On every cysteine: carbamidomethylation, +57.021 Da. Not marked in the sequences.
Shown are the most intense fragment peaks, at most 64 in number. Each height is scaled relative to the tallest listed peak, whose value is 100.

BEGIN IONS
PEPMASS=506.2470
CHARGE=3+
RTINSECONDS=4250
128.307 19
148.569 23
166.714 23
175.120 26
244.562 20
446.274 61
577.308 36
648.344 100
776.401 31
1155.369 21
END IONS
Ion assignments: y1 at 175.120, y5 at 577.308, y6 at 648.344, y7 at 776.401
Peptide call: EYMGFIQAMSALR
Assignment confidence: very likely
Close rivals: nothing close
Modified residues: none | Molecular formula: C67H105N17O19S2 | Calculated mass: 1515.7214 Da | Precursor mass error: -1.5 ppm | Protein: A-kinase anchor protein 17A (AKAP17A, Q02040) | Organism: Homo sapiens | Observed mass: 1515.719 Da | Order not fixed by the main ion series: E1-I6, M9-L12

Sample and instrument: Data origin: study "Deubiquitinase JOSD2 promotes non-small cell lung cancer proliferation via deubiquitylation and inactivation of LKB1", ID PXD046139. Species: Homo sapiens. Experimental condition: material: cell lysate affinity pull-down. For digestion, trypsin was used. MS instrument: Q Exactive Plus | fragmentation: HCD.